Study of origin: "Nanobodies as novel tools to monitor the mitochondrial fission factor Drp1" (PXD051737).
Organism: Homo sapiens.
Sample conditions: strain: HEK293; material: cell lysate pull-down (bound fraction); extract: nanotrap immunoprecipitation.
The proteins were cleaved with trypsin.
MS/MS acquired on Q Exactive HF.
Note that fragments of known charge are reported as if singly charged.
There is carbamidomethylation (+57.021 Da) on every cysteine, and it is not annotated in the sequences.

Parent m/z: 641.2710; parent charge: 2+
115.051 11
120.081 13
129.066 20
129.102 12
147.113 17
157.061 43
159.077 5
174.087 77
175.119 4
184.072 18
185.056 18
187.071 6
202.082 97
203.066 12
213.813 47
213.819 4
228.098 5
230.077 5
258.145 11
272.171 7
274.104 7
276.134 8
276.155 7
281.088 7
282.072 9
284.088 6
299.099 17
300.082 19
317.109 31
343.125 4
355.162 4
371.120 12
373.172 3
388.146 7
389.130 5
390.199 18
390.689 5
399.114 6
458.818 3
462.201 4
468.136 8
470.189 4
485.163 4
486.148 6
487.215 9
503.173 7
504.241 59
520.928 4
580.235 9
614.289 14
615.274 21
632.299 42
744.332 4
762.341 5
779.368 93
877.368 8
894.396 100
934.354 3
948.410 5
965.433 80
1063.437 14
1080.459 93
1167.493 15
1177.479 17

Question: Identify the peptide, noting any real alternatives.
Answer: NSDADFQNNEK
Probability correct: 99%

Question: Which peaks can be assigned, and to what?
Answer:
ion	m/z
y1	147.113
y2	276.155
y3	390.199
y4	504.241
y5	632.299
y6	779.368
y7	894.396
y8	965.433
y9	1080.459
y10	1167.493
b2	202.082
b3	317.109
b4	388.146
b5	503.173
y1-H2O	129.102
y2-H2O	258.145
y3-NH3	373.172
y4-NH3	487.215
y5-H2O	614.289
y5-NH3	615.274
y6-NH3	762.341
y7-NH3	877.368
y8-NH3	948.410
y9-NH3	1063.437
b2-H2O	184.072
b2-NH3	185.056
b3-H2O	299.099
b3-NH3	300.082
b4-NH3	371.120
b5-H2O	485.163
b5-NH3	486.148
a2	174.087
DA-CO internal	159.077
DA internal	187.071
SD internal	203.066
SDA internal	274.104
FQ internal	276.134
SDAD internal	389.130
ADFQ internal	462.201
Imm-F	120.081

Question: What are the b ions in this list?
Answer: b2, b3, b4 and b5.